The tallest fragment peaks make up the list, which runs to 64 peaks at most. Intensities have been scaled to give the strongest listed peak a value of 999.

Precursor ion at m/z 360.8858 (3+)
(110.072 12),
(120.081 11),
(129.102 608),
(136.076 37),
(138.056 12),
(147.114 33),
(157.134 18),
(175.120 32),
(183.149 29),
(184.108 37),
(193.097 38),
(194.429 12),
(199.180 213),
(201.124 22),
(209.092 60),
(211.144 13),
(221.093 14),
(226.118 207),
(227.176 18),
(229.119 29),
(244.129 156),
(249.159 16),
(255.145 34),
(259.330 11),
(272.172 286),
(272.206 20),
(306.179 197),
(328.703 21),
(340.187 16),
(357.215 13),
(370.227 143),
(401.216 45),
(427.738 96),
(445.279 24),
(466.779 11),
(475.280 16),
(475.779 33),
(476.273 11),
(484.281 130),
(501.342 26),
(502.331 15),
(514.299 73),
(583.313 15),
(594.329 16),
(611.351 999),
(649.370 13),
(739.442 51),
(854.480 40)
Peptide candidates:
- IIDKPIEPR (confident, 99%)
Mods: none; Chemical formula: C49H85N13O14; Calculated mass: 1079.6339 Da; Mass error: +1.5 ppm; Share of listed intensity explained: 67%; Protein's organism: Rattus norvegicus; Precursor neutral mass: 1079.636 Da
What each peak is:
* 175.12 = y1
* 272.17 = y2
* 401.22 = y3
* 514.30 = y4
* 611.35 = y5
* 306.18 = y5++
* 739.44 = y6
* 370.23 = y6++
* 854.48 = y7
* 427.74 = y7++
* 484.28 = y8++
* 227.18 = b2
* 255.15 = y2-NH3
* 594.33 = y5-NH3
* 475.28 = y8-H2O++
* 199.18 = a2
* 183.15 = int PI-CO
* 201.12 = int ID-CO
* 211.14 = int PI
* 229.12 = int ID
* 244.13 = int DK
* 340.19 = int PIE
* 357.22 = int IDK

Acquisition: The sample originates from Rattus norvegicus. Recorded for this sample: strain: BXH6 recombinant inbred; material: liver; genotype: wild type. The proteins had been digested by trypsin. Acquisition details: instrument Orbitrap Exploris 480, fragmentation HCD.